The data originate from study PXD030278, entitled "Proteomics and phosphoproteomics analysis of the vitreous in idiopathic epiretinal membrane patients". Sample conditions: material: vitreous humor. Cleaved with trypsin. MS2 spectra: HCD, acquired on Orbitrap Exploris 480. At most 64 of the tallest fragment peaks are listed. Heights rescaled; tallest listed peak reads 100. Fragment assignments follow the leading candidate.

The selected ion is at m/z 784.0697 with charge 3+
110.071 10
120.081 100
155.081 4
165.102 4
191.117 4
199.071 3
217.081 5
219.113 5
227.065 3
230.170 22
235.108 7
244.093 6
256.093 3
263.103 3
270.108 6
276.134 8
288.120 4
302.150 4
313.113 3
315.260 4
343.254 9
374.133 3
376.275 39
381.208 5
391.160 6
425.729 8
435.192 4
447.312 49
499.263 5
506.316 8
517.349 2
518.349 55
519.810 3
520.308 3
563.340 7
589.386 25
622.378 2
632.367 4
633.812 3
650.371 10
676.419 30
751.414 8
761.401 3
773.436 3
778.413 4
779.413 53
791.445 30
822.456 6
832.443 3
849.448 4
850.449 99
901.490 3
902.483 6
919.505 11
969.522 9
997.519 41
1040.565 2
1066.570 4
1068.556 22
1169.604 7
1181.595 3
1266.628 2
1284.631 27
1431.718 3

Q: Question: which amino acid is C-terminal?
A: Lysine [K].

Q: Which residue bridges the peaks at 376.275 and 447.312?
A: The spacing of 71.037 matches alanine (A), whose residue mass is 71.037.

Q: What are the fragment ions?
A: 376.275 y1 +K[TMT6plex], 447.312 y2 +A, 518.349 y3 +A, 589.386 y4 +A, 676.419 y5 +S, 791.445 y6 +D, 919.505 y7 +Q, 1066.570 y8 +F, 1181.595 y9 +D, 343.254 b1 +[TMT6plex]-L, 506.316 b2 +Y, 563.340 b3 +G, 650.371 b4 +S, 779.413 b5 +E, 850.449 b6 +A, 997.519 b7 +F, 1068.556 b8 +A, 1169.604 b9 +T, 1284.631 b10 +D, 773.436 y6-H2O, 901.490 y7-H2O, 902.483 y7-NH3, 761.401 b5-H2O, 832.443 b6-H2O, 1266.628 b10-H2O, 315.260 a1, 622.378 a4, 751.414 a5, 822.456 a6, 969.522 a7, 1040.565 a8, 191.117 AF-CO internal, 199.071 SE-H2O internal, 217.081 SE internal, 219.113 AF internal, 235.108 DF-CO internal, 244.093 QD internal, 263.103 DF internal, 270.108 SEA-H2O internal, 276.134 FQ internal, 288.120 SEA internal, 391.160 DFQ internal, 120.081 imm. F, 230.170 intact tag

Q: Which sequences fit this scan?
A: [TMT6plex]-LYGSEAFATDFQDSAAAK[TMT6plex]
Reliability: 0.99

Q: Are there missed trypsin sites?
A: It has none.